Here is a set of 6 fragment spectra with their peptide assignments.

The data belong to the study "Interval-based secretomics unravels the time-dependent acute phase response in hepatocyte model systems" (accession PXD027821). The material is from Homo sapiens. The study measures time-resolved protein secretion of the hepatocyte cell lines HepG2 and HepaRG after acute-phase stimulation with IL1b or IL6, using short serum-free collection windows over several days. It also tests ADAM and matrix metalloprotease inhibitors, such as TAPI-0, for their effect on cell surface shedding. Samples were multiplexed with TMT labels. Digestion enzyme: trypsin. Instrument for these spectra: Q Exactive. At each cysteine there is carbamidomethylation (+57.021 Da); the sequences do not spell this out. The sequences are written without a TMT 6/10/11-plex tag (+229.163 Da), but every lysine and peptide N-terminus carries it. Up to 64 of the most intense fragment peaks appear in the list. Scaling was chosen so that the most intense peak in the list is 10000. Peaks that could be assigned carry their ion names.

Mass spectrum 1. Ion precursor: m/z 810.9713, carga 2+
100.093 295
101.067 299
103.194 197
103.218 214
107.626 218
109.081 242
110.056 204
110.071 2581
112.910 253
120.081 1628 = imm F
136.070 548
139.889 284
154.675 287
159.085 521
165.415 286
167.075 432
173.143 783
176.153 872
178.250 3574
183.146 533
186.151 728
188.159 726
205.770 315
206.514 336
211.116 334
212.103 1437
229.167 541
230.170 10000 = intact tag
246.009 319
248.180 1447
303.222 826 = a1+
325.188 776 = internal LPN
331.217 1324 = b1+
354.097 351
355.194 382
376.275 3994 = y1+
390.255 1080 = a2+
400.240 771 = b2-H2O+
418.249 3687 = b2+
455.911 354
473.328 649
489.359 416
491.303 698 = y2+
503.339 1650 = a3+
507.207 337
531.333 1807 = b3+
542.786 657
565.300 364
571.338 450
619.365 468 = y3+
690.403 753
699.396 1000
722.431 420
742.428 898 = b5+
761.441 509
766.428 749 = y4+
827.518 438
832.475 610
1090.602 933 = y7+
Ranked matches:
#1 TSLPNLFQDK, 0.99
Source protein: Ubiquitin carboxyl-terminal hydrolase 48 (USP48, Q86UV5)
Protein positions: 718-727

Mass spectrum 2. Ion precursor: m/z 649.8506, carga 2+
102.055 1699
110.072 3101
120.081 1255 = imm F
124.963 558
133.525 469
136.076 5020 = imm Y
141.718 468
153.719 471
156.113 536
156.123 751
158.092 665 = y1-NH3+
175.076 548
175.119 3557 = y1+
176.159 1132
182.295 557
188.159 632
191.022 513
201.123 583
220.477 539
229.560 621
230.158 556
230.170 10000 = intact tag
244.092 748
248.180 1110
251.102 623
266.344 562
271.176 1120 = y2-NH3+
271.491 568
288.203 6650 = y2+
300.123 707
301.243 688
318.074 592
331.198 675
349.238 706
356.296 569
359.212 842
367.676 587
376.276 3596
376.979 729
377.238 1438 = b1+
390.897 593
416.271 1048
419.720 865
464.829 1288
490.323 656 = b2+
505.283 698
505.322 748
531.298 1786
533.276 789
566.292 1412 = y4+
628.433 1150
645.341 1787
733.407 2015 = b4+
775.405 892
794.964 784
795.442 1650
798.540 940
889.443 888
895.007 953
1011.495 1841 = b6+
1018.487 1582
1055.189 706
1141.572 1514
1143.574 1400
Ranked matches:
#1 FLQDYDIR, 0.95
Source protein: Calmodulin-regulated spectrin-associated protein 2 (CAMSAP2, Q08AD1)
Protein positions: 657-664

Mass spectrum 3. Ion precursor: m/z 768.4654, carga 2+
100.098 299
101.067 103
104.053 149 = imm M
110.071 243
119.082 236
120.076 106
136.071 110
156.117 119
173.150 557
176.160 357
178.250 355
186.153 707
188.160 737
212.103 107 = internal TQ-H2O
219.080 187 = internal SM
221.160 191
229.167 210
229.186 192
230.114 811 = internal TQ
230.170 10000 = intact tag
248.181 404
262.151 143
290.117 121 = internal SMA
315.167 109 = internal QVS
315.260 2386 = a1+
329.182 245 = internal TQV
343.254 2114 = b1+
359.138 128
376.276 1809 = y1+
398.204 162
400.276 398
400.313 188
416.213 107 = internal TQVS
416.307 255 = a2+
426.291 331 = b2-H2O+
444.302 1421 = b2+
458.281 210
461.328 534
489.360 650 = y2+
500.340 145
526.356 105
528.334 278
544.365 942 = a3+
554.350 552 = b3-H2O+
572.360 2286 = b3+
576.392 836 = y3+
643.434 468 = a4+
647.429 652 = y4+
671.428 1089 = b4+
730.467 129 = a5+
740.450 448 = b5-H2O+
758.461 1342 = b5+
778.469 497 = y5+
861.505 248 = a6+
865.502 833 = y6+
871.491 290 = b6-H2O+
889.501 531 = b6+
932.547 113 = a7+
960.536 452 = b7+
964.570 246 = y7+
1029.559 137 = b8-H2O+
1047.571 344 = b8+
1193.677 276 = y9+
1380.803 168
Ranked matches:
#1 ITQVSMASLK, 0.99
Source protein: Exocyst complex component 2 (EXOC2, Q96KP1)
Protein positions: 744-753

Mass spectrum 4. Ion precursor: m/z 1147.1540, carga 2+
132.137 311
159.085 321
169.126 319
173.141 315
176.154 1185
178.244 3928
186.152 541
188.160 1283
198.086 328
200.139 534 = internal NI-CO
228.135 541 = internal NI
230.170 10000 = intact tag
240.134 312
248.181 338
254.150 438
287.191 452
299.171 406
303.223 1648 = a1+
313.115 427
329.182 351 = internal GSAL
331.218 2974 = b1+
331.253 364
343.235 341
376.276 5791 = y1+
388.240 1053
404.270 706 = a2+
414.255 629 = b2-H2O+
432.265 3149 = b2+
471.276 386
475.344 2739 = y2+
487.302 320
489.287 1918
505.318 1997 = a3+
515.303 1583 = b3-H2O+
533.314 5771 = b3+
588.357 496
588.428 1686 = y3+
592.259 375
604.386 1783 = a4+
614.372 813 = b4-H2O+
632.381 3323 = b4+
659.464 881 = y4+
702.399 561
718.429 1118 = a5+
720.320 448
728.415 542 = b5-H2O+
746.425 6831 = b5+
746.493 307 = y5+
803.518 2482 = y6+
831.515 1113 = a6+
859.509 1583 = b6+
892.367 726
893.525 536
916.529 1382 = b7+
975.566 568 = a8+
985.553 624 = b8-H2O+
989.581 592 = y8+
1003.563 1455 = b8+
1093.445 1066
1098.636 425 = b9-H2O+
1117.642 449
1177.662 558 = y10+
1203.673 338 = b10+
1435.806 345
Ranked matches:
#1 TTTVNIGSISTADGSALVK, 0.99
Source protein: Exosome complex component RRP43 (EXOSC8, Q96B26)
Protein positions: 34-52

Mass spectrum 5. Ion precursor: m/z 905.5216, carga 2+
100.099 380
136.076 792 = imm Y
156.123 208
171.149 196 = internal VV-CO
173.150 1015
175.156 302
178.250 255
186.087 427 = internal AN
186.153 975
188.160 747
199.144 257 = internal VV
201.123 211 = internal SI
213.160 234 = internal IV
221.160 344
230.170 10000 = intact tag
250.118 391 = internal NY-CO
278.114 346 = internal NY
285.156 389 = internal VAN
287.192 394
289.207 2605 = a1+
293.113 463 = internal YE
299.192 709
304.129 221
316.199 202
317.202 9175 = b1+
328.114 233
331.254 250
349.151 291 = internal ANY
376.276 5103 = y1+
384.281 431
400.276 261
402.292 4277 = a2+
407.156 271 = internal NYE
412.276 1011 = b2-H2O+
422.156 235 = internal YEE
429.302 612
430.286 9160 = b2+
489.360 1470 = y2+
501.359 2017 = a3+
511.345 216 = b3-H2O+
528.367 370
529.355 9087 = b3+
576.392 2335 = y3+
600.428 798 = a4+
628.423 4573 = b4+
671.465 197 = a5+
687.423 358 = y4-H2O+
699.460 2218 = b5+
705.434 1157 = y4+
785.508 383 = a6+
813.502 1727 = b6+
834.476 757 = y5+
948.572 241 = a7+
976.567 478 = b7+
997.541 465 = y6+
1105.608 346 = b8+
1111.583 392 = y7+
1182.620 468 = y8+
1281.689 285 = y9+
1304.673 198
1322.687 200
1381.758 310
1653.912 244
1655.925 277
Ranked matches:
#1 SIVVANYEESIK, 0.99
Source protein: 4-hydroxyphenylpyruvate dioxygenase (HPD, P32754)
Protein positions: 226-237

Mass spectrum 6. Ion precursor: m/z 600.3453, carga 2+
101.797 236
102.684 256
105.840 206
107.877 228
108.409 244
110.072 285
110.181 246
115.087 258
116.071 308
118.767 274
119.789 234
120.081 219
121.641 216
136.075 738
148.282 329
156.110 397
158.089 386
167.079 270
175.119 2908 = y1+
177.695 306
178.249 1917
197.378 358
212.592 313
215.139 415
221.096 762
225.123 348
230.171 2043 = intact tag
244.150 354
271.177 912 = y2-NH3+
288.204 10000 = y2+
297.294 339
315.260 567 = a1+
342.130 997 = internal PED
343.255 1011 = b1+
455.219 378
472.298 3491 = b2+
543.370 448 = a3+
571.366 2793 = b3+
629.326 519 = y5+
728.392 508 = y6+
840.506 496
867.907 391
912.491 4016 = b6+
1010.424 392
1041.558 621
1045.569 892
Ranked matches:
#1 LEVPEDIR, 0.98
Source protein: Anaphase-promoting complex subunit 2 (ANAPC2, Q9UJX6)
Protein positions: 609-616